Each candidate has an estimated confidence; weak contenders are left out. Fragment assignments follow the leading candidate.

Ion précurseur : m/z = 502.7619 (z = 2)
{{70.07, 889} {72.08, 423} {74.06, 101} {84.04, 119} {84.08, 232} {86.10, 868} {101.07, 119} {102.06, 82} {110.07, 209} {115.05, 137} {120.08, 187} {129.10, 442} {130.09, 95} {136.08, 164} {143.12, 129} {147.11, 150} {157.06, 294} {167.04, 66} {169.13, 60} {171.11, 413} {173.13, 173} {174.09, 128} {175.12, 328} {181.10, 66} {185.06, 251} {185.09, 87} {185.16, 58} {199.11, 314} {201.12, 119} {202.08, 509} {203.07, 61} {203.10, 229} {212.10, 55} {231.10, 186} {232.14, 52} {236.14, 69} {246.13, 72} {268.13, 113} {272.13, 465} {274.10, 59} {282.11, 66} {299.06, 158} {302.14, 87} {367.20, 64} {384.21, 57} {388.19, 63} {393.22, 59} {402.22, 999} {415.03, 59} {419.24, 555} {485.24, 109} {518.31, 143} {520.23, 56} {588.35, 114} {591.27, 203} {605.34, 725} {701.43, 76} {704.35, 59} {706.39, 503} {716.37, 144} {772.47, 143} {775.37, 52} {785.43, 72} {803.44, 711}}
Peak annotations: y1 = 175.12 | y3 = 419.24 | y4 = 518.31 | y5 = 605.34 | y6 = 706.39 | y7 = 803.44 | y7++ = 402.22 | b2 = 202.08 | y7-H2O = 785.43 | y7-H2O++ = 393.22 | b2-NH3 = 185.06 | b3-NH3 = 282.11 | a2 = 174.09 | int PT-CO = 171.11 | int PT-H2O = 181.10 | int PT = 199.11 | int NP = 212.10 | P immonium = 70.07 | V immonium = 72.08 | T immonium = 74.06 | F immonium = 120.08
Shortlist:
1. SNPTSVPFR (confidence 0.99)
Cleavages seen: 6 of 8
Observed mass: 1003.509 Da
Order not shown by the fragments: S1-N2, P7-F8

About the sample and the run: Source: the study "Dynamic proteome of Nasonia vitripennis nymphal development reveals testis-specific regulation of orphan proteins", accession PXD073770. In terms of species, the sample is from Nasonia vitripennis. Peptides were generated by digestion with trypsin. Instrument | Q Exactive HF.